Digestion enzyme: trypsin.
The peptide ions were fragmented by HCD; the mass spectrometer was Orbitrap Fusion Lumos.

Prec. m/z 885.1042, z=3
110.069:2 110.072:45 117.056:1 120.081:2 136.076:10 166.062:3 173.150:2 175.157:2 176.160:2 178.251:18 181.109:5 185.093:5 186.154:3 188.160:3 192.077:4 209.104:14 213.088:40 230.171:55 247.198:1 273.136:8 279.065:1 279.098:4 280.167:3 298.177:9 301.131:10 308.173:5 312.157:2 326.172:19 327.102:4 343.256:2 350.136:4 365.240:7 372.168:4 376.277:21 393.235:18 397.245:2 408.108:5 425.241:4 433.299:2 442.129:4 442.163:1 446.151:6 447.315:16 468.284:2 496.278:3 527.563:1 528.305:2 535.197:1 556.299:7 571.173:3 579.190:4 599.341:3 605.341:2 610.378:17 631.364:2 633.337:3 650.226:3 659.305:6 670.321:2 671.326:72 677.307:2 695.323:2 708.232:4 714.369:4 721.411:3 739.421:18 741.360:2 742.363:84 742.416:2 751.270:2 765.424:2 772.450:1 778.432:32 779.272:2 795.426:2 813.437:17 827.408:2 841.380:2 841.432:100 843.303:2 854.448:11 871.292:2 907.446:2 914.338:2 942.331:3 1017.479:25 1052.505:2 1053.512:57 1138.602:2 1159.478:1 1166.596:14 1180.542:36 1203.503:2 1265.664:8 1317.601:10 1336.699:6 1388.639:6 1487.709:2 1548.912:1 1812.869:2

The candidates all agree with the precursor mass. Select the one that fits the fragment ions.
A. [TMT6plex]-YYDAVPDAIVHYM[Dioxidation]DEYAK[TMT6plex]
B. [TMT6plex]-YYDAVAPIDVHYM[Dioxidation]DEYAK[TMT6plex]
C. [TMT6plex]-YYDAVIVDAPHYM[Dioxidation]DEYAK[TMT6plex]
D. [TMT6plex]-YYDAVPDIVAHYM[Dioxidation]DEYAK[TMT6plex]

Answer: D
b and y ions matched to peaks: 17 for A, 16 for B, 16 for C and 21 for D.

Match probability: 0.90
Assigned peaks: {"imm. H": 110.072, "imm. Y": 136.076, "internal AH-CO": 181.109, "internal PD-CO": 185.093, "internal AH": 209.104, "internal PD": 213.088, "intact tag": 230.171, "internal HY-CO": 273.136, "internal M[Dioxidation]D": 279.065, "internal YD": 279.098, "internal HY": 301.131, "internal VAH": 308.173, "internal VPD": 312.157, "internal PDI": 326.172, "internal YM[Dioxidation]": 327.102, "internal YDA": 350.136, "a1": 365.240, "internal AHY": 372.168, "y1": 376.277, "b1": 393.235, "internal M[Dioxidation]DE": 408.108, "internal VPDI": 425.241, "internal YM[Dioxidation]D": 442.129, "y2": 447.315, "internal PDIVA": 496.278, "a2": 528.305, "internal AHYM[Dioxidation]": 535.197, "b2": 556.299, "internal YM[Dioxidation]DE": 571.173, "internal HYM[Dioxidation]D": 579.190, "y3": 610.378, "internal PDIVAH": 633.337, "y8++": 659.305, "b3": 671.326, "a4": 714.369, "y4-H2O": 721.411, "y4": 739.421, "b4": 742.363, "a5": 813.437, "b5": 841.432, "y5": 854.448, "y6": 1017.479, "b7": 1053.512, "a8": 1138.602, "b8": 1166.596, "y7": 1180.542, "b9": 1265.664, "y8": 1317.601, "b10": 1336.699, "y9": 1388.639, "y10": 1487.709, "y13": 1812.869}